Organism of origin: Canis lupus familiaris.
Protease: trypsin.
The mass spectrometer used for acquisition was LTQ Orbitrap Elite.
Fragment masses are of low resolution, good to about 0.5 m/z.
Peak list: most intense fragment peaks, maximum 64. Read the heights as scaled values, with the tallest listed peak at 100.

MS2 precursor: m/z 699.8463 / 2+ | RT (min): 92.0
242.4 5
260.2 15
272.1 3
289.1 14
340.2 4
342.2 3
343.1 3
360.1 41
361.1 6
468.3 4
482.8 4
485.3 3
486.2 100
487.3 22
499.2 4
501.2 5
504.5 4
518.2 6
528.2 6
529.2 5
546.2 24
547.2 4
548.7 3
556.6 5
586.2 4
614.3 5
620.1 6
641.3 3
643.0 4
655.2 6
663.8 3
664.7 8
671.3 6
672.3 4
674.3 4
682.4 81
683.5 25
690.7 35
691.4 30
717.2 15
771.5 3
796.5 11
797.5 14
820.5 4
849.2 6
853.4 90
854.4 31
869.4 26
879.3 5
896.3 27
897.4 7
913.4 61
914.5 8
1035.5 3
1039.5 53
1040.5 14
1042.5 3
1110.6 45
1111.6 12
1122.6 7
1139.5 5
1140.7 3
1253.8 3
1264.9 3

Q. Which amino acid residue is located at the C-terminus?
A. Lysine, written K.

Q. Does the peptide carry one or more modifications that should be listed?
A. Yes. Reportable: carbamidomethylation on C1.

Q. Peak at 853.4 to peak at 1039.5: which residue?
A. With a residue mass of 186.1, tryptophan (W) matches the gap of 186.1.

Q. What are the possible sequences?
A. C[+57.0215]QAWGNPVPELK - firm, 99%

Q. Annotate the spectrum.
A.
260.2	y_2 +LK
486.2	y_4 +PE
682.4	y_6 +PV
796.5	y_7 +N
853.4	y_8 +G
1039.5	y_9 +W
1110.6	y_10 +A
289.1	b_2 +C[+57.0215]Q
360.1	b_3 +A
546.2	b_4 +W
717.2	b_6 +GN
913.4	b_8 +PV
1139.5	b_10 +PE
468.3	y_4-H2O
272.1	b_2-NH3
528.2	b_4-H2O
586.2	b_5-NH3
896.3	b_8-NH3
518.2	a_4
690.7	parent-H2O++
361.1	b_3 13C
487.3	y_4 13C
547.2	b_4 13C
683.5	y_6 13C
854.4	y_8 13C
897.4	b_8-NH3 13C
914.5	b_8 13C
1040.5	y_9 13C
1111.6	y_10 13C
1140.7	b_10 13C

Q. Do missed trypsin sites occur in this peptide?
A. No missed sites.

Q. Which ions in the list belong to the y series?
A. y2, y4, y6, y7, y8, y9 and y10.